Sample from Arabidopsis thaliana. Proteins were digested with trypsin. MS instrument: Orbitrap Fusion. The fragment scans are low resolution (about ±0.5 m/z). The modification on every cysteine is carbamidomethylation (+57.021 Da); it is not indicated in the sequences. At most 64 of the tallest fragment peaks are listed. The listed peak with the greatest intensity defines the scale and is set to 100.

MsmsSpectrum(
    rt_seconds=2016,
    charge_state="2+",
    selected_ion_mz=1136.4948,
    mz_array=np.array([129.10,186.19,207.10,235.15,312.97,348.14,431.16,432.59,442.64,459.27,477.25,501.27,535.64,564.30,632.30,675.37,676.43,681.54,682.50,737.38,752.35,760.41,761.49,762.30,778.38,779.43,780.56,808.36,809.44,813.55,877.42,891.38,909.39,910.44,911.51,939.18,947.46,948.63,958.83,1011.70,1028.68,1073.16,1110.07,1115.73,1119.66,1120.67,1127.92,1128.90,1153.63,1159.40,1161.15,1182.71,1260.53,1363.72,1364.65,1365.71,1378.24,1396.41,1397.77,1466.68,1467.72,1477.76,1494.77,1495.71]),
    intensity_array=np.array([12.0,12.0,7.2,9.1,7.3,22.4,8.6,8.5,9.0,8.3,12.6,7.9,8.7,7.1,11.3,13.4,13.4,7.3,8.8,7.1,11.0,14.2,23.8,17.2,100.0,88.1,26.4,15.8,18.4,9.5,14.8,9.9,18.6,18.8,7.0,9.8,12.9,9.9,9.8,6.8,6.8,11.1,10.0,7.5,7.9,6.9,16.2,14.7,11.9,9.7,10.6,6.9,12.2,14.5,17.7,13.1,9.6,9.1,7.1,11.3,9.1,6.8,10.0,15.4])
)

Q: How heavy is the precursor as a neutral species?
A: 2270.975 Da. Working: subtract the proton mass 1.00728 from the m/z, then multiply by 2.

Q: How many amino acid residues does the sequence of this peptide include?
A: Residues: 21.

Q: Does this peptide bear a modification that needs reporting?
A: No modifications to list.

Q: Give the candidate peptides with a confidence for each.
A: AYGSGKEDTPNCDVPGFENSK [almost certain, 99%]

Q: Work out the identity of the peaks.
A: y(1)-18 (129.10); a(2) (207.10); b(2) (235.15); y(3) (348.14); y(4)-18 (459.27); y(4) (477.25); b(6) (564.30); b(7)-18 (675.37); y(12)^2+ (682.50); y(7)-18 (760.41); y(7) (778.38); b(8) (808.36); y(8) (877.42); b(9)-18 (891.38); b(9) (909.39); y(17)^2+ (947.46); y(12) (1363.72); b(14)-17 (1477.76); b(14) (1494.77)

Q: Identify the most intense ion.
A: That peak, m/z 778.38, is y(7): the last 7 residues (PGFENSK), charge 1+.